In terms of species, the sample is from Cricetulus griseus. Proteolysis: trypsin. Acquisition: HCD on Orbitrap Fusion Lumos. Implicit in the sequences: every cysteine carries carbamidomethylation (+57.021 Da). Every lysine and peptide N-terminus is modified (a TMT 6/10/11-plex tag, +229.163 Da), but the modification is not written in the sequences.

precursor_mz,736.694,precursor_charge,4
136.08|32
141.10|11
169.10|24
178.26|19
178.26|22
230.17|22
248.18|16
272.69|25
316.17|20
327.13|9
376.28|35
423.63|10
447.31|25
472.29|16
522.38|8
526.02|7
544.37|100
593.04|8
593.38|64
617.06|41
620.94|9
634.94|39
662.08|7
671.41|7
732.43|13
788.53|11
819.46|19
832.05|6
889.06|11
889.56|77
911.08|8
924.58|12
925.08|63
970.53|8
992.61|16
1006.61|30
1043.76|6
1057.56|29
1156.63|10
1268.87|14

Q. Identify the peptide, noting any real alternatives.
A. KVKPQPPLSDAYLSGMPAK
P(correct): 0.99

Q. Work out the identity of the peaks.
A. 376.28 y1 +K, 447.31 y2 +A, 544.37 y3 +P, 272.69 y3 2+, 732.43 y5 +GM, 819.46 y6 +S, 1043.76 b3 +KVK, 522.38 b3 2+, 1268.87 b5 +PQ, 634.94 b5 2+, 423.63 b5 3+, 788.53 b8 2+ +PPL, 526.02 b8 3+, 832.05 b9 2+ +S, 889.56 b10 2+ +D, 593.38 b10 3+, 925.08 b11 2+ +A, 617.06 b11 3+, 1006.61 b12 2+ +Y, 671.41 b12 3+, 141.10 int PA-CO, 169.10 int PA, 136.08 Y immonium, 230.17 tag ion

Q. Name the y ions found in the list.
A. y1, y2, y3, y5 and y6.

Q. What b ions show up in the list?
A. b3, b5, b8, b9, b10, b11 and b12.

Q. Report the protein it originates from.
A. Large proline-rich protein BAG6 (Bag6, A0A9J7J2H4), residues 1094 to 1112 (shared; other genes: 5).